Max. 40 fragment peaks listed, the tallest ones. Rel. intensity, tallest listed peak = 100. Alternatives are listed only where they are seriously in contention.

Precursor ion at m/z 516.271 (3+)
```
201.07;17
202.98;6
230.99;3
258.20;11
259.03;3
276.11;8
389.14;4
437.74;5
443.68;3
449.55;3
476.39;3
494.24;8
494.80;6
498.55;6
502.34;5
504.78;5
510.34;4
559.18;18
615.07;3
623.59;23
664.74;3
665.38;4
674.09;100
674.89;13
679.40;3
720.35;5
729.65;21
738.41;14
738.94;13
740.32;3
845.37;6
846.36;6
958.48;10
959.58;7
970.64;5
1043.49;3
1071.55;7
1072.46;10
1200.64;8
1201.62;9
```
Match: AETEEIRSELLEK - 99%
Chemical formula: C65H111N17O26
Theoretical neutral mass: 1545.7886 Da
Share of listed intensity explained: 61%
Bond coverage: 9 of 12
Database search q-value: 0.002
Stretches of unproven order: R7-E9, E12-K13
Peak labels: 201.07 -> b2; 258.20 -> y2-H2O; 276.11 -> y2; 389.14 -> y3; 437.74 -> y7++; 494.24 -> y8++; 502.34 -> y4; 510.34 -> precursor-H2O+++; 559.18 -> y9++; 623.59 -> y10++; 674.09 -> y11++; 729.65 -> y12-H2O++; 738.41 -> y12++; 970.64 -> y8-NH3

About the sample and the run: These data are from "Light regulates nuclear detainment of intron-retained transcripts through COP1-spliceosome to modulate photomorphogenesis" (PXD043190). organism=Arabidopsis thaliana. The sample: genotype: DCS6 overexpression (YFP tag); treatment: immunoprecipitation bait DCS6 (YFP tag). The digesting enzyme was trypsin. The measurements used Orbitrap Fusion as the mass spectrometer and HCD for fragmentation. Fragment tolerance: 0.5 m/z.